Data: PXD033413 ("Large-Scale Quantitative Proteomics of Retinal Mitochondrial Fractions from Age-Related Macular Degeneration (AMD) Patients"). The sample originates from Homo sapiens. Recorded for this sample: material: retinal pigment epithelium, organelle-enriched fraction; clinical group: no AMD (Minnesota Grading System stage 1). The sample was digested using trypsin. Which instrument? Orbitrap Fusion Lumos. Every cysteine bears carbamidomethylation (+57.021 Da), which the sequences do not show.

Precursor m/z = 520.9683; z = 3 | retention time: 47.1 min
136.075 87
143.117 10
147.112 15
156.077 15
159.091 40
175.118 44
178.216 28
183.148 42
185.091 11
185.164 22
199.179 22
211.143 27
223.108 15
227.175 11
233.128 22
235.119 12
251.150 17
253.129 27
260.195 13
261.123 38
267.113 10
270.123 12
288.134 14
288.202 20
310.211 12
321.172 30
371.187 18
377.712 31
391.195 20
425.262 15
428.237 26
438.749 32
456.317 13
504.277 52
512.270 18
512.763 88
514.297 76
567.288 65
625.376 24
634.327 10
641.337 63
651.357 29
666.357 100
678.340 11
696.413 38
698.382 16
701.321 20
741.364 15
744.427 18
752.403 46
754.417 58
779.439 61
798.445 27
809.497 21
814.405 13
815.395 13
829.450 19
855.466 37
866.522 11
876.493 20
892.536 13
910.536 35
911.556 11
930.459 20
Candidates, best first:
  RQLLNAITHPEIR (0.99)
PTMs: none
Calculated monoisotopic mass: 1559.8896 Da
Error: -4.2 ppm
Matched intensity: 20%
Bonds covered: 7 of 12
From protein: Dephospho-CoA kinase domain-containing protein (DCAKD, Q8WVC6)
Residues: 80-92
Protein's organism: Homo sapiens
Stretches of unproven order: R1-N5, P10-E11
Annotation:
ion	m/z
y1	175.118
y2	288.202
y4	514.297
y5	651.357
y6	752.403
b5	625.376
b6	696.413
b7	809.497
b8	910.536
y5-NH3	634.327
b8-H2O	892.536
Further peaks fit a co-eluting peptide: WTLHLSER, charge 2, m/z 521.28; its peaks: b2 288.134, y3 391.195, y4 504.277, y5 641.337, y6 754.417, y7 855.466